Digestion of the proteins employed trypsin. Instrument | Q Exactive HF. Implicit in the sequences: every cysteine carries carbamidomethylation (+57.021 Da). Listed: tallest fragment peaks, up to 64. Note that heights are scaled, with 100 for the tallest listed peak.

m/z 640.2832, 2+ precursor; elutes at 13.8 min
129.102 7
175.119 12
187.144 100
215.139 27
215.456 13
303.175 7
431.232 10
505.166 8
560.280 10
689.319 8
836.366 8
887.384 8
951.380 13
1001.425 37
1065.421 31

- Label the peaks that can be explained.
  y1 175.119; y2 303.175; y3 431.232; y4 560.280; y5 689.319; y6 836.366; y7 951.380; y8 1065.421; b2 215.139; y7-CH4SO 887.384; y8-CH4SO 1001.425; a2 187.144

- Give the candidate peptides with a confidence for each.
  TLNDM(ox)EEQQR
Certainty: 99%
Other contenders: -

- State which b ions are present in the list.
  b2.